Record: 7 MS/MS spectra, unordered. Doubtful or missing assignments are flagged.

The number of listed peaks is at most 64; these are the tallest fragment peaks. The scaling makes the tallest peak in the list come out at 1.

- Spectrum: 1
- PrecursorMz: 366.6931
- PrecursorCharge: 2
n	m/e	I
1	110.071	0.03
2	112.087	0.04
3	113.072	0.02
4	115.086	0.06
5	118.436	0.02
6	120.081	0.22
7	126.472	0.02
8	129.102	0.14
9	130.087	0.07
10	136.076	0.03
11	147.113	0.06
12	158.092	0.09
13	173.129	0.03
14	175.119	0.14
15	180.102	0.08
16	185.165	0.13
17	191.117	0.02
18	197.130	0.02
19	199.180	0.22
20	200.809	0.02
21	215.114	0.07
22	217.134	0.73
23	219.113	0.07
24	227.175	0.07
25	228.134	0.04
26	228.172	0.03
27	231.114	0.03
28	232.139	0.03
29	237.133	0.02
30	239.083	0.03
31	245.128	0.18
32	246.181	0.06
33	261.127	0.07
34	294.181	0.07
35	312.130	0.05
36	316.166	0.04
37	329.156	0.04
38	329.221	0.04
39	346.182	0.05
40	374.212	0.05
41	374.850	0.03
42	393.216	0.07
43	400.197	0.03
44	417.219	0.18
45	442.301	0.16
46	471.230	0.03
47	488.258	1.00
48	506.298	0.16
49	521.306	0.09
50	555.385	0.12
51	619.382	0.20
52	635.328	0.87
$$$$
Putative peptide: PFAANGR [0.99]
Modified residues: none
Bonds covered: 6 of 6
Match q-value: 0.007
Protein match: Dihydrolipoyl dehydrogenase (pdhD, P21880)
Taxon: Bacillus subtilis
Peptide ends: one end was not made by the enzyme
Residues the ladder does not order: none
Matched peaks: 112.087 Imm-R-NH3, 120.081 Imm-F, 158.092 y1-NH3, 175.119 y1, 191.117 int FA-CO, 215.114 y2-NH3, 217.134 a2, 219.113 int FA, 232.139 y2, 245.128 b2, 316.166 b3, 329.156 y3-NH3, 346.182 y3, 400.197 y4-NH3, 417.219 y4, 471.230 y5-NH3, 488.258 y5, 635.328 y6

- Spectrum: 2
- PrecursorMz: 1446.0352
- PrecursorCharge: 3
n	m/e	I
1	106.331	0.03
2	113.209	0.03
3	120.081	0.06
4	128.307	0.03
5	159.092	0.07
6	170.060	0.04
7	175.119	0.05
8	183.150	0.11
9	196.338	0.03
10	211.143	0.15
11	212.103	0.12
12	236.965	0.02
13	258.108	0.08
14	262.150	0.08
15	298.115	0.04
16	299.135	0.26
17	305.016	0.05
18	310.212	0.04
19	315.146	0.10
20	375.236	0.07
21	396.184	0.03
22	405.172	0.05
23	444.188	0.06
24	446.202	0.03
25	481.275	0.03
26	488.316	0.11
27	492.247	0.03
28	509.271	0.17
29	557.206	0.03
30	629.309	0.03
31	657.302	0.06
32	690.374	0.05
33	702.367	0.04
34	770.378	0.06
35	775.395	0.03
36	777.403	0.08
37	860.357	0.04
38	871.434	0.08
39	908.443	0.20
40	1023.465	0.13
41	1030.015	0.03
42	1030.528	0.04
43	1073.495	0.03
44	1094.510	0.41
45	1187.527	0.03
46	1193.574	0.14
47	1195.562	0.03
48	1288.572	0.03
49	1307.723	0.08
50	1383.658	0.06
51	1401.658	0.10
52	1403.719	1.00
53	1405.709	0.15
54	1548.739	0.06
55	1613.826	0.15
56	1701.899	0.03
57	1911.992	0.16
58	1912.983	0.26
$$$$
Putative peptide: DGAYLHITSN[Deamidated]NTIFGTQWQEFPNSPIPLVADMSSDILSR [0.75] / DGAYLHITSNN[Deamidated]TIFGTQWQEFPNSPIPLVADMSSDILSR [0.20]
The doubt is over which residue is modified.
Protein match: Phosphoserine aminotransferase (serC, P80862)
Taxon: Bacillus subtilis
Matched peaks, taking the likeliest candidate: 120.081 Imm-F, 159.092 Imm-W, 175.119 y1, 183.150 int PI-CO, 211.143 int PI, 212.103 int PN, 258.108 int QE, 262.150 y2, 299.135 int PNS, 310.212 int PLV, 315.146 int QW, 375.236 y3, 396.184 int PNSP, 405.172 int QEF, 444.188 int WQE, 446.202 y8-NH3²⁺, 488.316 y4, 509.271 int PNSPI, 629.309 a6, 657.302 b6, 690.374 y6, 702.367 y13²⁺, 770.378 b7, 777.403 y7, 871.434 b8, 908.443 y8, 1023.465 y9, 1030.015 y19²⁺, 1030.528 y19²⁺ M+1, 1073.495 b10, 1094.510 y10, 1187.527 b11, 1193.574 y11, 1288.572 b12, 1383.658 b13-H2O, 1401.658 b13, 1403.719 y13, 1548.739 b14, 1613.826 y15, 1911.992 y18, 1912.983 y18 M+1

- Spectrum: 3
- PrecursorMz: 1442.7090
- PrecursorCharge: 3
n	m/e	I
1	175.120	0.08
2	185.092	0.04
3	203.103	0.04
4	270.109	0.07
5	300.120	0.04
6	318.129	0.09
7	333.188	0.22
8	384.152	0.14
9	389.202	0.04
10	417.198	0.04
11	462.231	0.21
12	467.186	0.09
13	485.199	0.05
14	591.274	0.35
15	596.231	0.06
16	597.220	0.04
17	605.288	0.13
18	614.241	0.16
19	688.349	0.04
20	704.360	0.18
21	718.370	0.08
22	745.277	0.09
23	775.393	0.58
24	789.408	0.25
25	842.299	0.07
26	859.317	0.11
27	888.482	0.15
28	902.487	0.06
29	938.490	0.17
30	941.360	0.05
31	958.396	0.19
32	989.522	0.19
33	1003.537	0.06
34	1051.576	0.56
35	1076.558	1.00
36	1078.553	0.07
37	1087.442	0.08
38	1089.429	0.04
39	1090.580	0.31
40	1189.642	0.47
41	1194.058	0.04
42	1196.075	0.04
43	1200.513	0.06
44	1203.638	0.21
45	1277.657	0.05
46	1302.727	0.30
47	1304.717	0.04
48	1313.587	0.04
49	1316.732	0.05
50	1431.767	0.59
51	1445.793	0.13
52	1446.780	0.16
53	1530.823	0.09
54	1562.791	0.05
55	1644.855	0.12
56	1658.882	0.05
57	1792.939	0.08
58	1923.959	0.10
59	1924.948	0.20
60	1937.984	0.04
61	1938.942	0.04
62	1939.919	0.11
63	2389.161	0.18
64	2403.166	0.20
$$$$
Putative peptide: SNEPDKQIEAVYVVTDEDTQEVQAGLRVGQAYGQGTNSAR with an M+3 precursor [0.55]
Matched peaks: 175.120 y1, 333.188 y3, 605.288 y6, 789.408 y15²⁺, 1196.075 b21²⁺, 1203.638 y23²⁺, 1446.780 y14-H2O, 1938.942 b36²⁺, 1939.919 y36-NH3²⁺, 2389.161 y23-NH3

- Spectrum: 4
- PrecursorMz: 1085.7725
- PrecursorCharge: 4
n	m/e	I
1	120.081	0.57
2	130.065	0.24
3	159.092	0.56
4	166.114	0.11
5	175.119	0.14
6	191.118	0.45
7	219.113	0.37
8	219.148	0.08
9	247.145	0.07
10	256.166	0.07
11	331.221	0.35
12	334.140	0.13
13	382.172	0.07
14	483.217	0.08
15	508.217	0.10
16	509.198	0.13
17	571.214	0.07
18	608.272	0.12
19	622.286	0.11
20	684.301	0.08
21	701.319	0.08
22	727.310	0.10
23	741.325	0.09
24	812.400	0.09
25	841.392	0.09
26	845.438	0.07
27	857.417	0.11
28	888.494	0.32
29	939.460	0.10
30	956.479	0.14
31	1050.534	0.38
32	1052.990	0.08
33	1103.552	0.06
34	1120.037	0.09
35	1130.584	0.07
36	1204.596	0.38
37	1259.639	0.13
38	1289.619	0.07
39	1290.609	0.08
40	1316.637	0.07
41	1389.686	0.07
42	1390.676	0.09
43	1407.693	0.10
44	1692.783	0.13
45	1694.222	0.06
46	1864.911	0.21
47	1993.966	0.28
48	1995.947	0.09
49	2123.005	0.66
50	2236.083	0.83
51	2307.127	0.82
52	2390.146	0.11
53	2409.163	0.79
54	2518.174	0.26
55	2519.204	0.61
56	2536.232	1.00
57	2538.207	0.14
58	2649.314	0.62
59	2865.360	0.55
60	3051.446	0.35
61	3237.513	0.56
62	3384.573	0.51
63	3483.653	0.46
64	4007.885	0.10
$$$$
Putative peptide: AFIN[Ammonia-loss]GNTGVVFGEWSEIQTAIEENQSKIEDYVVENDRR [0.35] / AFINGN[Ammonia-loss]TGVVFGEWSEIQTAIEENQSKIEDYVVENDRR [0.35]
The doubt is over which residue is modified.
Matched peaks, taking the likeliest candidate: 120.081 Imm-F, 159.092 Imm-W, 166.114 y2²⁺, 175.119 y1, 191.118 a2, 219.113 b2, 219.148 int VF-CO, 247.145 int VF, 256.166 int GVV, 331.221 y2, 334.140 int FGE, 382.172 int IN[Ammonia-loss]GN, 684.301 b7-NH3, 701.319 b7, 741.325 b8-NH3, 857.417 b9, 939.460 b10-NH3, 956.479 b10, 1050.534 y8, 1052.990 y17-H2O²⁺, 1103.552 b11, 1204.596 y20²⁺, 1289.619 b13, 1290.609 b13 M+1, 1316.637 y22-NH3²⁺, 1389.686 y23²⁺, 1390.676 y11-NH3, 1407.693 y11, 1692.783 y28²⁺, 1864.911 y15, 1993.966 y16, 1995.947 y35-H2O²⁺, 2123.005 y17, 2236.083 y18, 2307.127 y19, 2390.146 y20-H2O, 2519.204 y21-NH3, 2536.232 y21, 2649.314 y22, 2865.360 y24, 3051.446 y25, 3237.513 y27, 3384.573 y28, 3483.653 y29

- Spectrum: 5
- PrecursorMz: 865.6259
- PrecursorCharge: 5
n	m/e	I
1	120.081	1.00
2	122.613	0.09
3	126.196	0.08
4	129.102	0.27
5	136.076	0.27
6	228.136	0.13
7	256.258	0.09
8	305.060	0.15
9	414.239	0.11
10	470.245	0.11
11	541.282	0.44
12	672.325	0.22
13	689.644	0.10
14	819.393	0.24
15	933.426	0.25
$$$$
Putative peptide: KGEVIIVVDDEDRENEGDFVALAEHATPEVINFMATHGR with an M+1 precursor [0.60]
Matched peaks: 120.081 Imm-F, 228.136 int IN, 414.239 b4, 470.245 y4, 541.282 y5, 672.325 y6, 819.393 y7, 933.426 y8

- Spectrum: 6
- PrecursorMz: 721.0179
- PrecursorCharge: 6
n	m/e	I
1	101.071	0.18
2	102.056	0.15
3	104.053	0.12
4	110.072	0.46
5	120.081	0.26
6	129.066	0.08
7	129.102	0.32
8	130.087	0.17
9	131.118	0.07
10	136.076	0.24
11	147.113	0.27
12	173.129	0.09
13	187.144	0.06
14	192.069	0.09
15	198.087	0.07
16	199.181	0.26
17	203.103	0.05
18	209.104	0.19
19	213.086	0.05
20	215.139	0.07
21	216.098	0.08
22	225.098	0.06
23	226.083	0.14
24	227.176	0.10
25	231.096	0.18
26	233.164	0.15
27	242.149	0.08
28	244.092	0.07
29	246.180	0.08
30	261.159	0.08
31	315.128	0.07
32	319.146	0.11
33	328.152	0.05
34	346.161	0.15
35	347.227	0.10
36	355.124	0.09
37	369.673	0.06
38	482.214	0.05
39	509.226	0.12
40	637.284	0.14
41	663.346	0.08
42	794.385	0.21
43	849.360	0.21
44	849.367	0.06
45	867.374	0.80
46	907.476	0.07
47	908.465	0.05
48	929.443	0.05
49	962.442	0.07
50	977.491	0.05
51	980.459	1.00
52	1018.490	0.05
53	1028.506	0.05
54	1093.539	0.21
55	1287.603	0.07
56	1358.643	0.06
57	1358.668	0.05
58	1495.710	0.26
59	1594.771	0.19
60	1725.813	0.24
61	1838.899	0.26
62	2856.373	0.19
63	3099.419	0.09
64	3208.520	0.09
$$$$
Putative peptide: AHHYQTELIQNEAGGEKTEMTLLMVHAQDHLMNAMTVK with an M+1 precursor [0.98]
Modified residues: none
Bonds covered: 22 of 37
Protein match: Lichenan-specific phosphotransferase enzyme IIA component (licA, P46319)
Taxon: Bacillus subtilis
Residues the ladder does not order: A1-H2, N11-E12, A13-L22, Q28-H30, N33-M35
Matched peaks: 101.071 Imm-Q, 102.056 Imm-E, 104.053 Imm-M, 110.072 Imm-H, 129.066 int AG, 129.102 y1-H2O, 130.087 y1-NH3, 136.076 Imm-Y, 147.113 y1, 187.144 int TL-CO, 199.181 int LI-CO, 203.103 int TE-CO, 209.104 b2, 213.086 int TE-H2O, 215.139 int TL, 216.098 int NE-CO, 226.083 int NE-H2O, 227.176 int LI, 231.096 int TE, 242.149 int IQ, 244.092 int NE, 246.180 y2, 315.128 int NEA, 319.146 b5²⁺, 328.152 b3-H2O, 346.161 b3, 347.227 y3, 369.673 b6²⁺, 482.214 b8-NH3²⁺, 509.226 b4, 637.284 b5, 663.346 y6, 794.385 y7, 849.367 b7-H2O, 867.374 b7, 907.476 y8, 908.465 y8 M+1, 962.442 b8-H2O, 980.459 b8, 1018.490 y18-NH3²⁺, 1093.539 b9, 1287.603 y11, 1358.643 y12, 1495.710 y13, 1594.771 y14, 1725.813 y15, 1838.899 y16, 2856.373 y26, 3099.419 y28

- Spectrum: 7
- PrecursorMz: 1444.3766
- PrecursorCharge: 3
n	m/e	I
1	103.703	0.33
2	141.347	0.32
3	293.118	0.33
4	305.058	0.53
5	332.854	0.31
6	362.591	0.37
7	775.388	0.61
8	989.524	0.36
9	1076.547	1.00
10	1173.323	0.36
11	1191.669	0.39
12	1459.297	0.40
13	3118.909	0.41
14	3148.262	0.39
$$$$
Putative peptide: KHQPYPYGNYSIFVAEVASTTNEALLGEYLLNNLEDEK with an M+1 precursor [0.50]
Matched peaks: 775.388 y13²⁺, 1076.547 b19²⁺

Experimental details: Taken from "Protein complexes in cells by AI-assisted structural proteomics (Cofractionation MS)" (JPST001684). Species sampled: Bacillus subtilis subsp. subtilis str. 168. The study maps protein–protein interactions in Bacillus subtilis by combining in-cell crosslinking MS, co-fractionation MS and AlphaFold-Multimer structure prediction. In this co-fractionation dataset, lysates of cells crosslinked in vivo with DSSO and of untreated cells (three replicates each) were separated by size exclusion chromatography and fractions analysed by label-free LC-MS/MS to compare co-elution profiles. Peptides were produced with trypsin as the protease. MS instrument: Q Exactive.